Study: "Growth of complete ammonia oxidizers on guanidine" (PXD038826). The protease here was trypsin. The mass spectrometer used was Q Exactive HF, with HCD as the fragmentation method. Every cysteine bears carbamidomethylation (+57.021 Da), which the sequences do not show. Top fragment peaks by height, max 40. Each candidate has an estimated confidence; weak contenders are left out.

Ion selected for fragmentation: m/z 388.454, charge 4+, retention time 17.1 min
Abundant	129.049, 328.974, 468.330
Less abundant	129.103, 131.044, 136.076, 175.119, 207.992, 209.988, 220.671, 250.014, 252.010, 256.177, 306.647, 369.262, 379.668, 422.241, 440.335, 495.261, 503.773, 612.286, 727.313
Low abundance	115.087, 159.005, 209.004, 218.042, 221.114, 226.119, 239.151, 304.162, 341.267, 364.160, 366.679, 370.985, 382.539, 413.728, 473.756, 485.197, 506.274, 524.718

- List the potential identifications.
  - VRLVPQMDGGGHER - almost certain

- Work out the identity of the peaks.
  175.119  y1
221.114  y3^2+
239.151  b2-NH3
256.177  b2
304.162  y2
306.647  y6^2+
341.267  a3
364.160  y7^2+
369.262  b3
440.335  a4
468.330  b4
485.197  y9-NH3^2+
612.286  y6
727.313  y7

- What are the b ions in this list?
  b2, b3 and b4.

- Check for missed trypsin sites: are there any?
  1 found, after R2.